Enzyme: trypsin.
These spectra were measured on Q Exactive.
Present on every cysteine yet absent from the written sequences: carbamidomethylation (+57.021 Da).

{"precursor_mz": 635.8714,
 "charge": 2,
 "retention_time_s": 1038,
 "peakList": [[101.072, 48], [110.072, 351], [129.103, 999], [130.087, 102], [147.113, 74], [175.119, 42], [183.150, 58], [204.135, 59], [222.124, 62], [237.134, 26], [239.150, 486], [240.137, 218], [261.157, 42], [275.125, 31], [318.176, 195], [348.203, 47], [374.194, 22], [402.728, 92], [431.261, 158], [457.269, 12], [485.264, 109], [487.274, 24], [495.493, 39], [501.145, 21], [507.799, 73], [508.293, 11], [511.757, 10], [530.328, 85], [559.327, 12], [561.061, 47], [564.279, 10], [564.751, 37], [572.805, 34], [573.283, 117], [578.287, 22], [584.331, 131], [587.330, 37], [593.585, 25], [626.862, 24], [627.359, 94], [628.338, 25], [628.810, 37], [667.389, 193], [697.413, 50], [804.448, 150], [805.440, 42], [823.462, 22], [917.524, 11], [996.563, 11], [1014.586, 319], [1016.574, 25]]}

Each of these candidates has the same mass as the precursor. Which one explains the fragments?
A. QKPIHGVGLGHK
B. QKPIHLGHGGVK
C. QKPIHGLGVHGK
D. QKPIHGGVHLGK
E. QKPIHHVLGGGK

E (QKPIHHVLGGGK).

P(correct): 99%
Assigned peaks: y(1) = 147.113 | y(2) = 204.135 | y(3) = 261.157 | y(4) = 318.176 | y(5) = 431.261 | y(6) = 530.328 | y(7) = 667.389 | y(8) = 804.448 | y(8)^2+ = 402.728 | y(9) = 917.524 | y(10) = 1014.586 | y(10)^2+ = 507.799 | y(1)-H2O = 129.103 | y(1)-NH3 = 130.087 | b(2)-H2O = 239.150 | b(2)-NH3 = 240.137 | b(5)-NH3 = 587.330 | b(7)-NH3 = 823.462 | a(1) = 101.072 | parent-H2O^2+ = 626.862 | parent-NH3^2+ = 627.359 | internal HV = 237.134 | internal HH = 275.125 | internal PIH = 348.203 | internal HHV = 374.194 | internal PIHH = 485.264 | internal PIHHV = 584.331 | internal PIHHVL = 697.413 | Imm-H = 110.072